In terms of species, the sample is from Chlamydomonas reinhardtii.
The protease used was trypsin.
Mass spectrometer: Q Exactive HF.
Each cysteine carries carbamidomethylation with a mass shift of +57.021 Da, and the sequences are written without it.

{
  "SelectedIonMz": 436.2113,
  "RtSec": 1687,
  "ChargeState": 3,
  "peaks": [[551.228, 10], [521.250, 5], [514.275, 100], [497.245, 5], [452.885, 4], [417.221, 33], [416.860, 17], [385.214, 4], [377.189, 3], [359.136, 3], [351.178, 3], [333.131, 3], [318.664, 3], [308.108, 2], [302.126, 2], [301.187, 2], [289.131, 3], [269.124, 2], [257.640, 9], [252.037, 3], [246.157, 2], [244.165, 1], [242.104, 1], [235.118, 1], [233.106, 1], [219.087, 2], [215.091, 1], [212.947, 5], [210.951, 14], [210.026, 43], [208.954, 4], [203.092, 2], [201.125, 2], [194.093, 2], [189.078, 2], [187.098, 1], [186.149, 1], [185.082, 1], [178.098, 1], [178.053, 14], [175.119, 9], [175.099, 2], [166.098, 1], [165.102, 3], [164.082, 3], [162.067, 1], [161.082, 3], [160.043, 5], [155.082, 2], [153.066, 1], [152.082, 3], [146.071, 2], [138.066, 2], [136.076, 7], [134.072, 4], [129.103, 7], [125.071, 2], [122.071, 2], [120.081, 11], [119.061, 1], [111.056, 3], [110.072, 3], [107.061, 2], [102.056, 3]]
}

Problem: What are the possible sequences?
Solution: FCKDIEPGNAR
Certainty: confident, 99%

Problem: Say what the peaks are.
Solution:
514.275	y5
417.221	y4
120.081	immonium F
551.228	b4
257.640	y5++
175.119	y1
497.245	y5-NH3
102.056	immonium E
289.131	int. CK
155.082	int. PG
308.108	b2
269.124	int. PGN
246.157	y2

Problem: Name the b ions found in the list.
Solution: b2 and b4.

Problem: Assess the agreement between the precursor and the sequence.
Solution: The deviation from the calculated m/z of 436.2118 is -1.1 ppm.

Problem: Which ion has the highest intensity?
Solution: Ion y5 is the peak at m/z 514.275: the last 5 residues (PGNAR), charge 1+.

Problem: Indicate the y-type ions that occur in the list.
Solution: y1, y2, y4 and y5.